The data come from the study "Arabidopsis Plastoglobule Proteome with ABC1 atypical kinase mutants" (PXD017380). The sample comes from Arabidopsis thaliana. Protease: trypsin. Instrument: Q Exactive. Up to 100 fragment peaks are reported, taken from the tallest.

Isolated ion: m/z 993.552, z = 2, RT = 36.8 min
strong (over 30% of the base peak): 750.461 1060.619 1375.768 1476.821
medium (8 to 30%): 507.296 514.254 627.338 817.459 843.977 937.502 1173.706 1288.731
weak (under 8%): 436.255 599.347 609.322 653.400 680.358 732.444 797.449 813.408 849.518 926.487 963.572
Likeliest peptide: VAEPLTSDLPNVPPQLAPK
Chance of being right: 99%
Elemental formula: C90H148N22O28; Monoisotopic mass: 1985.0833 Da; Residues whose order the peaks leave open: V1-E3, P4-L5, P14-K19
Fragment ions: 653.400 -> y6+ | 750.461 -> y7+ | 849.518 -> y8+ | 963.572 -> y9+ | 1060.619 -> y10+ | 1173.706 -> y11+ | 1288.731 -> y12+ | 1375.768 -> y13+ | 1476.821 -> y14+ | 843.977 -> y16++ | 813.408 -> b8+ | 926.487 -> b9+ | 680.358 -> b7-H2O+ | 436.255 -> internal PPQL | 507.296 -> internal PPQLA | 514.254 -> internal PLTSD | 627.338 -> internal PLTSDL